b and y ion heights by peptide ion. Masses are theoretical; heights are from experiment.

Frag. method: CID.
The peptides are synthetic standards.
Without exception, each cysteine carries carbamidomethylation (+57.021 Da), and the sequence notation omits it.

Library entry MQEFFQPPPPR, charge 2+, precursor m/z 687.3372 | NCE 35
260.106 5 b2
272.172 1 y2
346.198 1 y6 2+
369.224 4 y3
389.149 5 b3
419.732 1 y7 2+
466.277 11 y4
536.217 6 b4
557.788 1 y9 2+
563.330 100 y5
621.817 3 y10 2+
691.389 1 y6
811.344 53 b6
838.457 11 y7
908.397 6 b7
985.525 8 y8
1005.450 5 b8
1102.503 1 b9
1114.568 13 y9
1199.555 1 b10
1242.627 1 y10

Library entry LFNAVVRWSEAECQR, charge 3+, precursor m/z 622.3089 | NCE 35
175.119 1 y1
232.108 1 y3 2+
261.160 15 b2
303.178 2 y2
332.148 3 y5 2+
375.203 6 b3
396.669 3 y6 2+
400.742 3 b7 2+
440.185 3 y7 2+
446.240 8 b4
463.208 13 y3
493.782 4 b8 2+
533.225 4 y8 2+
537.298 19 b9 2+
545.308 11 b5
592.251 12 y4
601.819 25 b10 2+
611.275 15 y9 2+
637.338 3 b11 2+
644.377 4 b6
660.809 36 y10 2+
663.288 15 y5
701.859 13 b12 2+
710.344 47 y11 2+
745.862 37 y12 2+
792.331 10 y6
800.478 6 b7
802.884 100 y13 2+
845.904 8 b14 2+
876.418 23 y14 2+
879.362 4 y7
986.557 3 b8
1065.442 3 y8
1073.589 2 b9
1202.632 2 b10
1273.669 1 b11
1402.711 1 b12

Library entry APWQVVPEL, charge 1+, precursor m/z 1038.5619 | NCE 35
355.176 1 b3
358.197 2 y3
457.266 1 y4
483.235 8 b4
556.334 1 y5
582.303 18 b5
681.372 100 b6
684.393 1 y6
778.425 2 b7
870.472 1 y7
907.467 10 b8
967.525 1 y8

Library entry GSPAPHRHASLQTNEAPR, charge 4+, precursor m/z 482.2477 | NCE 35
136.589 1 y2 2+
145.061 4 b2
172.108 1 y3 2+
175.119 3 y1
235.126 1 b7 3+
236.629 1 y4 2+
242.114 1 b3
272.172 31 y2
280.812 1 b8 3+
293.651 10 y5 2+
304.491 1 b9 3+
313.151 1 b4
343.209 55 y3
344.175 27 y6 2+
352.185 1 b7 2+
371.197 1 b11 3+
408.204 6 y7 2+
410.203 1 b5
413.883 28 b12 3+
420.715 3 b8 2+
447.565 31 b13 3+
460.576 4 y12 3+
464.746 13 y8 2+
472.251 47 y4
499.749 1 b10 2+
506.262 1 y13 3+
528.594 100 b15 3+
538.613 1 y14 3+
552.273 18 b16 3+
556.291 4 b11 2+
562.292 4 y15 3+
584.624 1 b17 3+
586.294 17 y5
594.643 45 y16 3+
612.310 2 y11 2+
620.321 35 b12 2+
670.845 27 b13 2+
687.342 6 y6
703.363 1 b7
727.866 4 b14 2+
792.387 4 b15 2+
807.416 1 y14 2+
827.906 1 b16 2+
876.432 1 b17 2+

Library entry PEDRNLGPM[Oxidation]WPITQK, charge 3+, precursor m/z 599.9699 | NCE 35
227.103 7 b2
245.155 8 y4 2+
275.171 5 y2
293.682 4 y5 2+
306.640 2 b5 2+
342.130 6 b3
363.182 6 b6 2+
376.219 14 y3
386.721 4 y6 2+
391.693 6 b7 2+
440.220 14 b8 2+
460.239 3 y7 2+
489.303 7 y4
498.231 4 b4
508.765 77 y8 2+
513.737 52 b9 2+
537.276 28 y9 2+
586.356 100 y5
593.818 35 y10 2+
606.777 5 b10 2+
612.274 7 b5
655.303 13 b11 2+
711.845 15 b12 2+
725.358 29 b6
728.890 11 y12 2+
762.369 11 b13 2+
772.435 62 y6
782.379 53 b7
786.404 79 y13 2+
826.398 14 b14 2+
850.925 56 y14 2+
879.432 1 b8
919.471 9 y7
1016.523 11 y8
1026.467 13 b9
1073.545 4 y9
1212.547 5 b10
1422.683 1 b12
1523.731 1 b13

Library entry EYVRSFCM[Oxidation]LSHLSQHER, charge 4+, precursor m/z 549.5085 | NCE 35
175.119 7 y1
190.431 1 y4 3+
221.114 4 y3 2+
257.137 2 y6 3+
285.143 1 y4 2+
293.113 1 b2
302.823 5 y7 3+
304.162 7 y2
318.161 1 b5 2+
328.659 4 y5 2+
331.834 3 y8 3+
385.201 10 y6 2+
392.182 3 b3
418.540 7 y10 3+
441.220 24 y3
453.731 33 y7 2+
471.884 46 y11 3+
476.213 14 b11 3+
497.247 73 y8 2+
542.918 46 b13 3+
545.228 1 b8 2+
549.917 1 y13 3+
553.789 16 y9 2+
569.279 5 y4
585.604 9 b14 3+
601.951 85 y14 3+
627.306 77 y10 2+
631.291 5 b15 3+
634.974 33 y15 3+
635.315 33 b5
645.286 25 b10 2+
656.311 19 y5
674.305 9 b16 3+
689.328 15 y16 3+
707.322 100 y11 2+
713.816 7 b11 2+
769.395 9 y6
770.358 5 b12 2+
780.856 7 y12 2+
782.383 2 b6
813.874 4 b13 2+
824.372 1 y13 2+
902.422 1 y14 2+
906.454 2 y7
942.414 1 b7
946.433 1 b15 2+
993.486 2 y8
1010.954 1 b16 2+
1033.488 1 y16 2+
1106.570 1 y9
1253.606 1 y10
1289.565 1 b10

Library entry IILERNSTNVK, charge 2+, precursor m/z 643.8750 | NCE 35
227.175 23 b2
246.181 15 y2
274.656 1 y5 2+
313.205 1 b5 2+
331.677 1 y6 2+
340.259 5 b3
360.224 9 y3
370.227 1 b6 2+
409.728 10 y7 2+
413.743 1 b7 2+
461.272 12 y4
464.267 1 b8 2+
469.302 7 b4
474.249 5 y8 2+
521.288 19 b9 2+
530.791 58 y9 2+
548.304 16 y5
570.822 21 b10 2+
587.333 51 y10 2+
625.403 43 b5
662.347 12 y6
739.446 15 b6
818.448 34 y7
826.478 18 b7
927.526 33 b8
947.490 23 y8
1041.569 87 b9
1060.575 66 y9
1140.637 100 b10
1173.659 3 y10

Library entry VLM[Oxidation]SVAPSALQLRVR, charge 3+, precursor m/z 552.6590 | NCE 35
175.119 1 y1
213.160 7 b2
272.190 1 y4 2+
274.187 1 y2
360.195 6 b3
392.761 1 y6 2+
428.280 1 y7 2+
430.288 1 y3
447.227 2 b4
471.796 1 y8 2+
520.322 29 y9 2+
543.373 2 y4
546.296 9 b5
555.841 1 y10 2+
605.375 13 y11 2+
617.333 3 b6
648.891 64 y12 2+
671.431 1 y5
714.385 2 b7
722.409 100 y13 2+
778.951 1 y14 2+
784.515 1 y6
801.417 1 b8
855.552 1 y7
872.455 1 b9
942.584 1 y8
985.539 1 b10

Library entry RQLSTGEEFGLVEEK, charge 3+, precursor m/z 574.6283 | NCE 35
203.103 1 y3 2+
243.145 1 b4 2+
252.637 1 y4 2+
276.155 37 y2
285.167 2 b2
309.179 1 y5 2+
337.690 1 y6 2+
398.251 8 b3
405.198 49 y3
411.224 32 y7 2+
451.222 42 b8 2+
475.745 7 y8 2+
485.283 6 b4
504.266 52 y4
524.757 54 b9 2+
540.266 5 y9 2+
553.267 47 b10 2+
568.777 14 y10 2+
586.331 7 b5
609.809 65 b11 2+
617.350 24 y5
619.301 3 y11 2+
643.352 6 b6
659.344 82 b12 2+
662.817 3 y12 2+
674.372 100 y6
719.359 4 y13 2+
723.865 18 b13 2+
772.395 16 b7
788.386 33 b14 2+
821.440 35 y7
901.437 28 b8
950.483 9 y8
1048.506 1 b9
1079.526 1 y9
1105.527 2 b10
1136.547 1 y10
1218.611 1 b11
1317.680 1 b12

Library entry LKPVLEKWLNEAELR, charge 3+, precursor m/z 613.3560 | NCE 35
175.119 1 y1
242.186 6 b2
244.645 1 y4 2+
276.199 1 b5 2+
288.203 2 y2
309.166 1 y5 2+
339.239 1 b3
340.721 1 b6 2+
366.188 1 y6 2+
404.768 1 b7 2+
417.246 1 y3
422.730 1 y7 2+
438.307 1 b4
488.283 1 y4
515.769 1 y8 2+
551.392 1 b5
554.350 1 b9 2+
579.817 1 y9 2+
617.325 1 y5
644.338 1 y10 2+
675.893 1 b11 2+
680.434 1 b6
700.880 2 y11 2+
731.368 1 y6
750.414 1 y12 2+
775.932 3 b13 2+
798.941 100 y13 2+
808.529 1 b7
844.452 1 y7
994.608 1 b8
1030.532 1 y8
1107.693 1 b9
1158.627 1 y9
1287.669 1 y10
1400.753 1 y11
1421.815 1 b12

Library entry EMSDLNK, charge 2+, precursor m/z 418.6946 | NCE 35
147.113 26 y1
245.137 4 y4 2+
261.090 90 b2
261.156 90 y2
288.653 21 y5 2+
348.122 3 b3
354.173 4 y6 2+
374.240 58 y3
463.149 2 b4
489.267 43 y4
576.233 100 b5
576.299 100 y5
690.276 7 b6
707.339 2 y6